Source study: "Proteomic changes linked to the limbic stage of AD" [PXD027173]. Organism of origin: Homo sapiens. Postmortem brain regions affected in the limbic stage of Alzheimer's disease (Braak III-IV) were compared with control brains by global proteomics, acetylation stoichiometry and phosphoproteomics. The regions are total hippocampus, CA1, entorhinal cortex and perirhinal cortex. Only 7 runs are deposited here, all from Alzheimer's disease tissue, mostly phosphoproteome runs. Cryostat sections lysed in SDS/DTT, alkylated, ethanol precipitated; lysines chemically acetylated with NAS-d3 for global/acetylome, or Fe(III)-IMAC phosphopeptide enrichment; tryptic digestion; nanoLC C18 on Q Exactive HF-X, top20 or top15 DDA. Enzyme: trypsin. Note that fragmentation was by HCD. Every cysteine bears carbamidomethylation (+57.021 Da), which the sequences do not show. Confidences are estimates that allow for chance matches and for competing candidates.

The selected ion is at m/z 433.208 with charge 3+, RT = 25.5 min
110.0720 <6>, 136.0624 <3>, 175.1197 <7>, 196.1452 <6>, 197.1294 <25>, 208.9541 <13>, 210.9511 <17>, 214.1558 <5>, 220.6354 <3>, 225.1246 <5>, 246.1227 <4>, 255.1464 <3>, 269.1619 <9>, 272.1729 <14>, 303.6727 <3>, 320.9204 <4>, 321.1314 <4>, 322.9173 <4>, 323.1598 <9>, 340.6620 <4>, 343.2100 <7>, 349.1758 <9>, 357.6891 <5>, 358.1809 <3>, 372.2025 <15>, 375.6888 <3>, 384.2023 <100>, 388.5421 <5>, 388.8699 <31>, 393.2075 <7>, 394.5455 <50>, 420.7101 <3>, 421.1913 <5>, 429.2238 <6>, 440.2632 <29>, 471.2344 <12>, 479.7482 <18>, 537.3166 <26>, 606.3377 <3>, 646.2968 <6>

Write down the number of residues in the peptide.
Its length is 11 residues.

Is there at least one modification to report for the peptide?
Yes, the following: phosphorylation on S6.

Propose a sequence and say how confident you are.
QLTNHS(ph)PPAPR
Conf.: firm, 99%

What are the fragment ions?
110.07	imm. H
175.12	y1
214.16	a2
220.64	y4^2+
225.12	b2-NH3
255.15	y2-NH3
269.16	y5^2+
272.17	y2
303.67	y6-H3PO4^2+
343.21	y3
372.20	y7-H3PO4^2+
421.19	y7^2+
440.26	y4
479.75	y9-H3PO4^2+
537.32	y5
606.34	y6-H3PO4

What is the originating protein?
Regulating synaptic membrane exocytosis protein 1 (RIMS1, Q86UR5), residues 443 to 453.

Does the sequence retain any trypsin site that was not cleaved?
There are none.

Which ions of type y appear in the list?
y1, y2, y3, y4, y5 and y7.